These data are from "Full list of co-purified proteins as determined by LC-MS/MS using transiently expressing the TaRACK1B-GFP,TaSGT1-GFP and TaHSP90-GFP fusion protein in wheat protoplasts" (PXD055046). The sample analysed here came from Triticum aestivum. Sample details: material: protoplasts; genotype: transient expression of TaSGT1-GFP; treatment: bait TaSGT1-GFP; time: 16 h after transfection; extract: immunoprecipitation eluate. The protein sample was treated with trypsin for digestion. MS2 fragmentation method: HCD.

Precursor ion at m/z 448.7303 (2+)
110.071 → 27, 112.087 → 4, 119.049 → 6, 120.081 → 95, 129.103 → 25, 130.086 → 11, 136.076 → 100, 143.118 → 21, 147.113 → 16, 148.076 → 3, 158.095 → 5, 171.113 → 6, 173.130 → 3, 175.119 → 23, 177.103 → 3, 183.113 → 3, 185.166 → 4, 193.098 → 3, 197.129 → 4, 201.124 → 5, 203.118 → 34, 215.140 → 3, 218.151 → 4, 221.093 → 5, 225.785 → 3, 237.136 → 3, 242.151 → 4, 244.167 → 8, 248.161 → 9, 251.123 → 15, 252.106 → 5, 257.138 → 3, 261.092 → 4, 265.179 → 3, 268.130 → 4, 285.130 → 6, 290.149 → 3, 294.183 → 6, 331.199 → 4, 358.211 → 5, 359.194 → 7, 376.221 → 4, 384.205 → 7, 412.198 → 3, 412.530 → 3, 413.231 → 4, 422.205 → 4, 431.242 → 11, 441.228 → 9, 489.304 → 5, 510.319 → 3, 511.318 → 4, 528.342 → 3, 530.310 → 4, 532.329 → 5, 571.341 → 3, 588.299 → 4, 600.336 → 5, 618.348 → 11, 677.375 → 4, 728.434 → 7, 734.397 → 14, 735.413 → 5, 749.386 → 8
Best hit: FMEIQTK
Confidence: secure, 99%
Mods: none
Chemical formula: C40H65N9O12S
Monoisotopic mass: 895.4473 Da
Matched intensity: 34%
Cleavages seen: 6 of 6
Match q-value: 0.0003
Annotated peaks: 147.113 -> y1 +K | 248.161 -> y2 +T | 376.221 -> y3 +Q | 489.304 -> y4 +I | 618.348 -> y5 +E | 749.386 -> y6 +M | 129.103 -> y1-H2O | 130.086 -> y1-NH3 | 358.211 -> y3-H2O | 359.194 -> y3-NH3 | 600.336 -> y5-H2O | 251.123 -> a2 | 120.081 -> imm(F)